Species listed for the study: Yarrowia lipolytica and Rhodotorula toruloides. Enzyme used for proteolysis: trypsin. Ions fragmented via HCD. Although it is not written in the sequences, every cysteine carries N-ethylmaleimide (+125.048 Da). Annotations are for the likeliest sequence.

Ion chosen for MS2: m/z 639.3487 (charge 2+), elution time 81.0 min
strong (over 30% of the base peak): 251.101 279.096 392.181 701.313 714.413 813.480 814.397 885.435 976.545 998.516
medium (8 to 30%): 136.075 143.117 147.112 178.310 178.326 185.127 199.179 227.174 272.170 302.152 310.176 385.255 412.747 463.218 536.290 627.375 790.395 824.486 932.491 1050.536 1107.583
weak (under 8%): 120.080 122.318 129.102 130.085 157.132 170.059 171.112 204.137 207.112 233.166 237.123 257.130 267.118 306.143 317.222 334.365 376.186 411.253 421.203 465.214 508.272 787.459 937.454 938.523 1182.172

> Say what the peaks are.
272.17 (y2 +PR) | 385.26 (y3 +L) | 627.38 (y5 +EL) | 714.41 (y6 +S) | 813.48 (y7 +V) | 976.55 (y8 +Y) | 1107.58 (y9 +M) | 171.11 (b2 +GL) | 302.15 (b3 +M) | 465.21 (b4 +Y) | 143.12 (a2) | 136.08 (imm Y)

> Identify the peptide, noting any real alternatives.
GLMYVSELLPR
Certainty: almost certain
Further peaks fit a co-eluting peptide: DYLAIFDEYK, 2+, precursor 638.81. Ions: 147.11 (y1) | 279.10 (b2) | 310.18 (y2) | 392.18 (b3) | 463.22 (b4) | 701.31 (y5) | 814.40 (y6) | 885.44 (y7) | 998.52 (y8)